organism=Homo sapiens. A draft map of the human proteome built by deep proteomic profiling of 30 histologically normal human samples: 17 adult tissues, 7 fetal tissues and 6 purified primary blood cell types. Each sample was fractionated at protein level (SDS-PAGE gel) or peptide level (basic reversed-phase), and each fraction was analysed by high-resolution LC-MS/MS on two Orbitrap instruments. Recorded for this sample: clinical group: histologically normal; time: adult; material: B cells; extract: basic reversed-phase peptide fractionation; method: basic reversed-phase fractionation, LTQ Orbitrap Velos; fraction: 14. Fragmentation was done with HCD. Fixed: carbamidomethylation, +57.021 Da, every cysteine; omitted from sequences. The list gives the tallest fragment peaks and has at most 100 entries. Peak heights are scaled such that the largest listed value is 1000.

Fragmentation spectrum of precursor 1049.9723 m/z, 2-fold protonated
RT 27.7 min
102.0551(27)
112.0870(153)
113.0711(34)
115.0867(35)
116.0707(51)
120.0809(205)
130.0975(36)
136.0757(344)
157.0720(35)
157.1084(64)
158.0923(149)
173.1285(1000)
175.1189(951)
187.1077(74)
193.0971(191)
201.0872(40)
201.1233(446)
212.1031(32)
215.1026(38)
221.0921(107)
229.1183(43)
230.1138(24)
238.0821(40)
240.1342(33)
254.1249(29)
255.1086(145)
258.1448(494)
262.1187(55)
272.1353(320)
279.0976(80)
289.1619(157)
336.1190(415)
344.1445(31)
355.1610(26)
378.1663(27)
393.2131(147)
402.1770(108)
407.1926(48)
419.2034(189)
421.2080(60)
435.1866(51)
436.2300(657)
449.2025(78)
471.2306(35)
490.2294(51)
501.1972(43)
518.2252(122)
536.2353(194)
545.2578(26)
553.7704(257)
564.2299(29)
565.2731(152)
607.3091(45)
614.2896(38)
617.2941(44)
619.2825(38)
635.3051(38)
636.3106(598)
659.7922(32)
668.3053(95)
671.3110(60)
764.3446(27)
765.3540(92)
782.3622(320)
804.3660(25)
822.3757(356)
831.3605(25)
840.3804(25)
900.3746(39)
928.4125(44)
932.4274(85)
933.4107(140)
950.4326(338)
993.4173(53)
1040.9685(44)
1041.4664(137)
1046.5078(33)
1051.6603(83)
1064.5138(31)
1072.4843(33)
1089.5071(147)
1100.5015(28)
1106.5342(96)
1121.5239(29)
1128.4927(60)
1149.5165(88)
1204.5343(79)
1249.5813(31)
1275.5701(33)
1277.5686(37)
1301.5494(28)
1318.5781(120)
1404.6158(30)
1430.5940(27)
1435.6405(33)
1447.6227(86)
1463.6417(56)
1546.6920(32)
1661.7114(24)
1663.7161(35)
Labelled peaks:
173.1285  a2
175.1189  y1
436.2300  y3
636.3106  y5
258.1448  b3
201.1233  b2
336.1190  int GYD
822.3757  y7
136.0757  imm. Y
950.4326  y8
272.1353  y2-NH3
782.3622  y13 2+
553.7704  y9 2+
120.0809  imm. F
536.2353  b5
193.0971  int GY-CO
419.2034  y3-NH3
289.1619  y2
112.0870  imm. R-NH3
565.2731  y4
158.0923  y1-NH3
1089.5071  y9-NH3
393.2131  a4
933.4107  y8-NH3
1041.4664  precursor-NH3 2+
518.2252  b5-H2O
1318.5781  y11-NH3
221.0921  int GY
1106.5342  y9
668.3053  y11 2+
765.3540  y6
1149.5165  b10
1447.6227  y12-NH3
932.4274  y8-H2O
279.0976  int YD
1204.5343  y10-NH3
449.2025  int LGYD
187.1077  int DV-CO
157.1084  y1-H2O
421.2080  b4
1463.6417  b13
262.1187  int FN
993.4173  b9
435.1866  int GYDV
607.3091  a6
617.2941  b6-H2O
1040.9685  precursor-H2O 2+
229.1183  int VE
201.0872  int EA
635.3051  b6
215.1026  int DV
619.2825  y5-NH3
1277.5686  b11
1663.7161  b15
471.2306  int RQGE
1435.6405  a13
240.1342  b3-H2O
1546.6920  y13-NH3
659.7922  y11-NH3 2+
344.1445  int DVE
1249.5813  a11
1121.5239  a10
764.3446  b7
102.0551  imm. E
378.1663  int YDV
545.2578  y9-NH3 2+
831.3605  y14-NH3 2+
804.3660  y7-H2O
1661.7114  y14-NH3
Top hit: SLGYDVENDRQGEAEFNR
Confidence in the match: 99%
Runners-up: none
Modifications: none
Calculated mass: 2097.9352 Da
Protein match: Alpha-actinin-4 (ACTN4, O43707)
Position in protein: 796-813